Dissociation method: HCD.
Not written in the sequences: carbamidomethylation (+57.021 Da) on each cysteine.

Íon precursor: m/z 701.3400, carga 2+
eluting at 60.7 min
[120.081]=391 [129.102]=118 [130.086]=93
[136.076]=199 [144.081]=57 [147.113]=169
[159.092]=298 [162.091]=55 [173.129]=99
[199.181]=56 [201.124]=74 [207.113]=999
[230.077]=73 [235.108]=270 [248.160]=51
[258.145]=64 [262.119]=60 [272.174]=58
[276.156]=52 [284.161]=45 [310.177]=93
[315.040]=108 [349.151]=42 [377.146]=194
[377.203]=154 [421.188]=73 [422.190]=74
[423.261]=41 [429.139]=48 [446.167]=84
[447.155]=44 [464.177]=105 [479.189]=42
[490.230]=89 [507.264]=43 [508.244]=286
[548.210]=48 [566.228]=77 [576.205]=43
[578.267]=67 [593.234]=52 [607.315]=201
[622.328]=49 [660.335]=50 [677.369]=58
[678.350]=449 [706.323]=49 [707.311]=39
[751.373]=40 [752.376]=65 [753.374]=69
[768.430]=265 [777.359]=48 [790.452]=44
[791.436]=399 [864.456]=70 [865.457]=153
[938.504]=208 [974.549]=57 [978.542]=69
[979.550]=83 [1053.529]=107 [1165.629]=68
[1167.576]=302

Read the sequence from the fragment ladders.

The precursor ion (m/z 701.3400, charge 2+) has a neutral mass of 1400.665 Da.

The y-ion series, read from the C-terminus, with a start of 19.018 (water plus a proton):
y1 147.113: +128.095 = K
y2 276.156: +129.043 = a gap consistent with E
y3 377.203: +101.047 = T
y4 508.244: +131.041 = M
y5 607.315: +99.071 = V
y6 678.350: +71.035 = A
y7 791.436: +113.086 = L/I
y8 938.504: +147.068 = F
y9 1053.529: +115.025 = D
y10 1167.576: +114.047 = N
Going from the last y ion to the whole peptide (MH+): 234.10 = a gap that may be A + Y, or F + S, or H + P (this step gives no order)

b fragments, read from the N-terminus, starting with one proton (1.007):
b2 235.108: +234.101 = a gap that may be A + Y, or F + S, or H + P (this step gives no order)
b3 349.151: +114.043 = N
b4 464.177: +115.026 = D

What the steps support is <gap 234.101>NDFLAVMT<gap 129.043>K; they leave the rest open. L = Leu or Ile.

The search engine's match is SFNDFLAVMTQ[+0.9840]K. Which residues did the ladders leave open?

The gap of 234.101 is SF, calculated 234.100.
The gap of 129.043 is Q[+0.9840], calculated 129.043.
Total: 1400.665 Da calculated, 1400.665 Da from the precursor.

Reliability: confident, 99%
Peak labels:
a2	207.113
y6	678.350
y7	791.436
immonium F	120.081
y10	1167.576
y4	508.244
b2	235.108
y8	938.504
y5	607.315
FND internal	377.146
y1	147.113
y3	377.203
y1-H2O	129.102
y9	1053.529
b4	464.177
y1-NH3	130.086
y4-H2O	490.230
b4-H2O	446.167
ND internal	230.077
y2-H2O	258.145
FN internal	262.119
y2	276.156
b5-H2O	593.234
y6-H2O	660.335
b6-H2O	706.323
b7-H2O	777.359
b4-NH3	447.155
b3	349.151
b6-NH3	707.311